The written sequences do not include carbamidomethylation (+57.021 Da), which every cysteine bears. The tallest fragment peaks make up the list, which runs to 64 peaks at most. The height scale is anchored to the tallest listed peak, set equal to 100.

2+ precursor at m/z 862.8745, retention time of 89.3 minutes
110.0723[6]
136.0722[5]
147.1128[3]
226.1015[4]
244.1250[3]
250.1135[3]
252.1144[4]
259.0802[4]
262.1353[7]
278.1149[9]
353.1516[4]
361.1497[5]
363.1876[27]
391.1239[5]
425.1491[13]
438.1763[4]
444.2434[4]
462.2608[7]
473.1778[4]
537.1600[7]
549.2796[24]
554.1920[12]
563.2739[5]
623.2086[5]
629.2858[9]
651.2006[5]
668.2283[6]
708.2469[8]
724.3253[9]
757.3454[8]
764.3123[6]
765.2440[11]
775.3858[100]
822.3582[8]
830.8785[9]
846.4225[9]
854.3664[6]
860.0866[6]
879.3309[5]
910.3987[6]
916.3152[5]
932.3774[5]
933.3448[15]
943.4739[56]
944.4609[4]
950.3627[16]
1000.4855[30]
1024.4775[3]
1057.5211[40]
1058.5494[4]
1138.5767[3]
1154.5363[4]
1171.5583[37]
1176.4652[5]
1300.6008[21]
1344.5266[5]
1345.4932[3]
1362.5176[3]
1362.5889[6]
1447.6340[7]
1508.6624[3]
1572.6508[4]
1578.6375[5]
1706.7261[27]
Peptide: YNM(+15.99)ENGGPAPESVTDK
Est. probability: 0.99
Mods: oxidation on M3
Formula: C71H109N19O29S
Intensity explained: 74%
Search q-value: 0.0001
Observed mass: 1723.734 Da
Order taken from the database: Y1-N2, P10-E11
Interpreted peaks:
y7	775.3858
y9	943.4739
y11	1057.5211
y12	1171.5583
y10	1000.4855
y3	363.1876
y5	549.2796
y13	1300.6008
b9	950.3627
b9-NH3	933.3448
b3	425.1491
b4	554.1920
b7-NH3	765.2440
b2	278.1149
y14^2+	724.3253
p-CH4SO^2+	830.8785
y8	846.4225
y14	1447.6340
y4	462.2608
b4-NH3	537.1600
y2	262.1353
b5	668.2283
p-NH3^2+	854.3664
b15	1578.6375
b3-CH4SO	361.1497
b5-NH3	651.2006
b8	879.3309
b11	1176.4652
y4-H2O	444.2434
y12-NH3	1154.5363
y1	147.1128
y2-H2O	244.1250

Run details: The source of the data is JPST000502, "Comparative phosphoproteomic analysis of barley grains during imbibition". Sample details: organism: Hordeum vulgare; strain: Golden Promise; material: embryo; extract: phosphopeptide enrichment (HAMMOC, titania). Digested with trypsin. Data acquired on TripleTOF 5600.